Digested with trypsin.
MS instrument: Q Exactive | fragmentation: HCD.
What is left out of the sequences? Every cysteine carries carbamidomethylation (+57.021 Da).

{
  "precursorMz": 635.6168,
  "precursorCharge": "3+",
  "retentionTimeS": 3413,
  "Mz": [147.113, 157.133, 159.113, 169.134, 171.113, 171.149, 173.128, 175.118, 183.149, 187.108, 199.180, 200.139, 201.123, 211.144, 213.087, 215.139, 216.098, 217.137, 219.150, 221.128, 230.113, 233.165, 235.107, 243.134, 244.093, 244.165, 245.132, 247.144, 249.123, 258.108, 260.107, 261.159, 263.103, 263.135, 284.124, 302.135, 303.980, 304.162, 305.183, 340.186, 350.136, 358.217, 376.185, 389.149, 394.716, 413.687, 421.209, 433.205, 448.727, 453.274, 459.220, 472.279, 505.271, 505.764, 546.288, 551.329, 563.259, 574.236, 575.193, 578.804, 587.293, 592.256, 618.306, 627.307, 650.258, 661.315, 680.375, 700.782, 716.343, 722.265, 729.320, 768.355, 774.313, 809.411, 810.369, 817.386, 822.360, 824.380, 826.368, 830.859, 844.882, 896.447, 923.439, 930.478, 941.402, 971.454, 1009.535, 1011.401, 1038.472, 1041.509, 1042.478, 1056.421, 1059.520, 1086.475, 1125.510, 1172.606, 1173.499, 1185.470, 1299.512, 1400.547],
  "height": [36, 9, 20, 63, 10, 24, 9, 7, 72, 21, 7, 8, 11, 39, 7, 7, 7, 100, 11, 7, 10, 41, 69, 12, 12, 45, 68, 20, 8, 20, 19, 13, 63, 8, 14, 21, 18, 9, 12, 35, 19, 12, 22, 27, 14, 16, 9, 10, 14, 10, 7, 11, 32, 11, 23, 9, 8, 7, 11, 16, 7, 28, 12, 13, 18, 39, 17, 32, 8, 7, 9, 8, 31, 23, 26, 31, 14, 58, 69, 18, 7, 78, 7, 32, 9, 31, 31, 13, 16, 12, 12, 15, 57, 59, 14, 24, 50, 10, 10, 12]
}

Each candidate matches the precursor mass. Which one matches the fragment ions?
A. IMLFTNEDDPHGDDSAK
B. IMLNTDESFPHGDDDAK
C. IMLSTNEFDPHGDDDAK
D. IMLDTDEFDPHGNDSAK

A
Matched b and y fragment ions: 17 for A, 7 for B, 7 for C and 6 for D.

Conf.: 0.99
Matched peaks:
mz,ion
147.113,y1
200.139,y2-H2O
201.123,y2-NH3
217.137,a2
245.132,b2
305.183,y3
358.217,b3
413.687,y8^2
592.256,y6
650.258,y12^2
700.782,y13^2
729.320,y7
774.313,y14^2
826.368,y8
830.859,y15^2
941.402,y9
1056.421,y10
1185.470,y11
1299.512,y12
1400.547,y13
Another precursor seems to contribute: DFLSEETFRK (2+, m/z 636.32): b2 263.103, b3 376.185, y4 551.329, y5 680.375, y6 809.411, y7 896.447, y8 1009.535